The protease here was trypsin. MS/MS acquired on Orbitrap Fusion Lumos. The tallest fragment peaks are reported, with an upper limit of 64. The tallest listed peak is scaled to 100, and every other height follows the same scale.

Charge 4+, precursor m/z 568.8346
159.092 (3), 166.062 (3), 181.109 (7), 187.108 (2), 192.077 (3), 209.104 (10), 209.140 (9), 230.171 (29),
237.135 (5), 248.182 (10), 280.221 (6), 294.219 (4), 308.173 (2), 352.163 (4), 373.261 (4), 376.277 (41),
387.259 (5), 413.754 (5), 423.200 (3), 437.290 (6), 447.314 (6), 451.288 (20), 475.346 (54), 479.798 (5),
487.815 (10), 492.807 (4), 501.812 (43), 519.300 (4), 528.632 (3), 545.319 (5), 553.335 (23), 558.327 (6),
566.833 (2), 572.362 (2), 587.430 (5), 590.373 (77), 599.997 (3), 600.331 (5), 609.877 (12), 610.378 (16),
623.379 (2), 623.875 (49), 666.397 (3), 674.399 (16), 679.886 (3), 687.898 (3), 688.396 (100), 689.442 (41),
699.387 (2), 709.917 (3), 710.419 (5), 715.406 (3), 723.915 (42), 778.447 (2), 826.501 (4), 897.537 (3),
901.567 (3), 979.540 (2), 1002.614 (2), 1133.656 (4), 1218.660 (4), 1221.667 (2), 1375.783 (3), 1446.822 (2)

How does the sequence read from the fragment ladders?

Since the precursor at m/z 568.8346 has charge 4+, its neutral mass is 2271.309 Da.

y ions: C-terminus first, starting mass water plus a proton (19.018):
y1 376.277: +357.259 = K(+229.16)
y2 475.346: +99.069 = V
y3 590.373: +115.027 = D
y4 689.442: +99.069 = V
y5 826.501: +137.059 = H
y6 897.537: +71.036 = A
Mass difference, last y ion to MH+: 1374.78 = residues left unassigned

b series from the N-terminal end, starting value H+ (1.007):
b1 587.430: +586.423 = K(+229.16) with the terminal +229.16
b3 901.567: +314.137 = a gap that may be Q + W (this step gives no order)
b4 1002.614: +101.047 = T
b5 1133.656: +131.042 = M
b7 1375.783: +242.127 = a gap that may be E + L/I (this step gives no order)
b8 1446.822: +71.039 = A

From these steps alone: (tmt)-K(tmt)(314.137 Da)TM(242.127 Da)AHVDVK(tmt).

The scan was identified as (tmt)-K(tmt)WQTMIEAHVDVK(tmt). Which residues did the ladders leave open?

The gap of 314.137 is WQ, calculated 314.138.
The gap of 242.127 is IE, calculated 242.127.
The whole peptide comes to 2271.302 Da, against 2271.309 measured.

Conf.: 99%
Peak annotations: 688.40 is b7^2 | 590.37 is y3 | 475.35 is y2 | 623.88 is b6^2 | 501.81 is b4^2 | 723.92 is b8^2 | 689.44 is y4 | 376.28 is y1 | 230.17 is tag ion | 451.29 is b3^2 | 209.10 is AH internal | 209.14 is HV-CO internal | 181.11 is AH-CO internal | 558.33 is b5-H2O^2 | 237.14 is HV internal | 413.75 is y5^2 | 600.33 is b11^3 13C | 387.26 is b2^2 | 587.43 is b1 | 1133.66 is b5 | 492.81 is b4-H2O^2 | 826.50 is y5 | 294.22 is b1^2 | 352.16 is HVD internal | 600.00 is b11^3 | 901.57 is b3 | 1375.78 is b7 | 423.20 is AHVD internal | 715.41 is b8-NH3^2 | 679.89 is b7-NH3^2 | 897.54 is y6 | 528.63 is b9^3 | 159.09 is Imm-W | 1002.61 is b4 | 1446.82 is b8 | 572.36 is y3-H2O | 308.17 is AHV internal